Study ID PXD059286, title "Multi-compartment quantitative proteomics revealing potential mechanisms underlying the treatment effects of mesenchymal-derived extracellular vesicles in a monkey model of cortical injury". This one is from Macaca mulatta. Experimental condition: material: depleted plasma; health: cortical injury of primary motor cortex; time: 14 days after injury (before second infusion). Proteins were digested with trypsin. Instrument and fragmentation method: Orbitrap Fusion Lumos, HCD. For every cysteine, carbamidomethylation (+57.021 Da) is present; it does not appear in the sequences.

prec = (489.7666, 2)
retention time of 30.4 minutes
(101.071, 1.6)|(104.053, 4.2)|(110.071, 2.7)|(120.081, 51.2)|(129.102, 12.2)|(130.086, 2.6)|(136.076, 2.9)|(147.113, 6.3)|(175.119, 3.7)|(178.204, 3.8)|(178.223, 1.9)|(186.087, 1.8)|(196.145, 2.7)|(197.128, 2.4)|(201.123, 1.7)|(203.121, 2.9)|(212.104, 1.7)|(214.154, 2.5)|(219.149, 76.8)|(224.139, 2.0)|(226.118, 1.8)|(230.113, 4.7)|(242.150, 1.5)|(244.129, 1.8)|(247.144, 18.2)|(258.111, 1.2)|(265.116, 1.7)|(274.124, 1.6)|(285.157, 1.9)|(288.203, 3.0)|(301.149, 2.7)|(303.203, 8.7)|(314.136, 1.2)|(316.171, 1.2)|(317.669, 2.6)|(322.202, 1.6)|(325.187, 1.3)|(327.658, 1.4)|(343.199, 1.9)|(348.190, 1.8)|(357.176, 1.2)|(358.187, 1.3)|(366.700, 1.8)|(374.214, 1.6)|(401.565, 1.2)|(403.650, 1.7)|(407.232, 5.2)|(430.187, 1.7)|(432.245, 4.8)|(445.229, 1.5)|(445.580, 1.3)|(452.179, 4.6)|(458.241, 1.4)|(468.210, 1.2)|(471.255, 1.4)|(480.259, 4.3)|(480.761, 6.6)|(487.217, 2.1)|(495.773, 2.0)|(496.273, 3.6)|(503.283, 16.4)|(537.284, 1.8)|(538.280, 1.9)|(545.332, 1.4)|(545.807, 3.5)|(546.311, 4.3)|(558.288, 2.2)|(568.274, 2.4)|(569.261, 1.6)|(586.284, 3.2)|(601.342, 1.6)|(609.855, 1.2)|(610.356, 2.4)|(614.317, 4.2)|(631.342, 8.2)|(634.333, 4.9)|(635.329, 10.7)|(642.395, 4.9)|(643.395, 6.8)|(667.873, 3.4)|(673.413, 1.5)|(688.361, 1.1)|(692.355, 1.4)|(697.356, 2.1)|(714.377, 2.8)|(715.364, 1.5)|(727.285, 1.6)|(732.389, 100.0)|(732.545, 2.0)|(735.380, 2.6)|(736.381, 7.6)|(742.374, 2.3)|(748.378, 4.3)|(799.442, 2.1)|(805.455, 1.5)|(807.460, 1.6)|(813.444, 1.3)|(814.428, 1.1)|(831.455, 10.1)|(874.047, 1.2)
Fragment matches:
* 101.07 = imm. Q
* 120.08 = imm. F
* 129.10 = y(1)-H2O
* 130.09 = y(1)-NH3
* 147.11 = y(1)
* 201.12 = internal VT
* 212.10 = internal TQ-H2O
* 219.15 = a(2)
* 230.11 = internal TQ
* 247.14 = b(2)
* 258.11 = internal AEG
* 301.15 = internal TQA
* 303.20 = y(3)
* 316.17 = y(6)++
* 348.19 = b(3)
* 357.18 = internal AEGV
* 358.19 = y(7)-NH3++
* 366.70 = y(7)++
* 432.25 = y(4)
* 458.24 = b(4)-H2O
* 480.76 = p-H2O++
* 503.28 = y(5)
* 614.32 = y(6)-NH3
* 631.34 = y(6)
* 714.38 = y(7)-H2O
* 715.36 = y(7)-NH3
* 732.39 = y(7)
* 813.44 = y(8)-H2O
* 814.43 = y(8)-NH3
* 831.46 = y(8)
Possible sequences:
1) FVTQAEGVK, probability 0.99
Modifications: none
Chemical formula: C44H71N11O14
Error: +0.5 ppm
Share of listed intensity explained: 66%